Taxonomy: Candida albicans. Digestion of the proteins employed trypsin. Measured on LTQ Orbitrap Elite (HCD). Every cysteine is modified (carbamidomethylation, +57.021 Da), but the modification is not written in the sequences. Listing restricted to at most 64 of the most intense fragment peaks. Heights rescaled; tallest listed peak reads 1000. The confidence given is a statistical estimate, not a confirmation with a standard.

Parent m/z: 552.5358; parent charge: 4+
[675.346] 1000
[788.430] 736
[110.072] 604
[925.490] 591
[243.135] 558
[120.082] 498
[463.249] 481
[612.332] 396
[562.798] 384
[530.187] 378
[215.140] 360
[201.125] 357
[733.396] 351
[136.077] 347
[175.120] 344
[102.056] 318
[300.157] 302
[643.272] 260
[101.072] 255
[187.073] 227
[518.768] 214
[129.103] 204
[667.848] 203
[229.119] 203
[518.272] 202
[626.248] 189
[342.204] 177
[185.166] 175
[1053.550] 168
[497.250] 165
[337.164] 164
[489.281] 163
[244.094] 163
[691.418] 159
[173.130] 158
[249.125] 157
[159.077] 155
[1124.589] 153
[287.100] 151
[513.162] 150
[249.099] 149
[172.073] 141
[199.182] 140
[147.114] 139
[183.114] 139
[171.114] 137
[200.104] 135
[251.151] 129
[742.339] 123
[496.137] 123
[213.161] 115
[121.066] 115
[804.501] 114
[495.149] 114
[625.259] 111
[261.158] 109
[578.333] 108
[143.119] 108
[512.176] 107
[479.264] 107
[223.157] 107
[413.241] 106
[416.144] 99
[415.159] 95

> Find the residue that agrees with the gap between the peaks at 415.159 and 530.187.
Measured gap 115.028 versus residue mass 115.027: a match to aspartate (D).

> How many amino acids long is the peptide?
Its length is 20 residues.

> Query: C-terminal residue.
Arginine, i.e. R.

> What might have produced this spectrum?
NGDQDLVLEVAQHLGENTVR
Probability: 0.99
Alternative assignments: none found

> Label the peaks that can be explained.
y1+ = 175.120, y4+ = 489.281, y6+ = 675.346, y7+ = 788.430, y8+ = 925.490, y8++ = 463.249, y9+ = 1053.550, y10+ = 1124.589, y10++ = 562.798, y11++ = 612.332, y13++ = 733.396, b2+ = 172.073, b3+ = 287.100, b4+ = 415.159, b5+ = 530.187, b6+ = 643.272, b7+ = 742.339, y9-H2O++ = 518.272, y9-NH3++ = 518.768, y12-H2O++ = 667.848, b5-H2O+ = 512.176, b5-NH3+ = 513.162, b6-H2O+ = 625.259, b6-NH3+ = 626.248, int(VA-CO) = 143.119, int(GE-CO) = 159.077, int(VA) = 171.114, int(TV-CO) = 173.130, int(TV-H2O) = 183.114, int(LV-CO) = 185.166, int(GE) = 187.073, int(AQ) = 200.104, int(TV) = 201.125, int(LV) = 213.161, int(LE-CO) = 215.140, int(HL-CO) = 223.157, int(DL) = 229.119, int(LE) = 243.135, int(DQ) = 244.094, int(HL) = 251.151, int(EVA) = 300.157, int(AQH) = 337.164, int(VLE) = 342.204, int(LEVA) = 413.241, int(GDQD) = 416.144, imm Q = 101.072, imm E = 102.056, imm H = 110.072

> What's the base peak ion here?
The signal at m/z 675.346 is annotated y6+: the last 6 residues (GENTVR), charge 1+.